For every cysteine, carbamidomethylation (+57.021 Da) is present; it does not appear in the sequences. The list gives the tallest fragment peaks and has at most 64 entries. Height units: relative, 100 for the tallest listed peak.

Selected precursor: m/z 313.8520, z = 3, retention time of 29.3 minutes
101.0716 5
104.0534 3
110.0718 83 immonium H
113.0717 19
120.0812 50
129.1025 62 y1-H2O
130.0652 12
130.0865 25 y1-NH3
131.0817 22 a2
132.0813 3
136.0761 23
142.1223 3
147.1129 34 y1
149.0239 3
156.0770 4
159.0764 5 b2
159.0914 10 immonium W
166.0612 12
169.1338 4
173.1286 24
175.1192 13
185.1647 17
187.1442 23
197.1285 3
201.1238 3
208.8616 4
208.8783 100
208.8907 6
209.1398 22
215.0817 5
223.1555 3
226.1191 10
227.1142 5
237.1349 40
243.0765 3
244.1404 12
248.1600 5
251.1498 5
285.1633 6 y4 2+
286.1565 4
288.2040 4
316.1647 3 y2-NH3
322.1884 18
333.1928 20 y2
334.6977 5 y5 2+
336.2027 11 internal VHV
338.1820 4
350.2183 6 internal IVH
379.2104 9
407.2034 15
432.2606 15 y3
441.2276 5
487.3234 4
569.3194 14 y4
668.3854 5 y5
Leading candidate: GTIVHVWK, 99%
Modified residues: none | Molecular formula: C45H70N12O10 | Calculated mass: 938.5338 Da | Intensity explained: 39% | Cleavages seen: 6 of 7 | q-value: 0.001 | Observed mass: 938.534 Da | Order taken from the database: G1-T2

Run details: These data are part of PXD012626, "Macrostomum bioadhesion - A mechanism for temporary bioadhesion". Taxon: Macrostomum lignano. Experimental condition: strain: DV1; material: tail tissue; extract: deglycosylated. The protein sample was treated with trypsin for digestion. Instrument used: Q Exactive. Fragmentation used: HCD.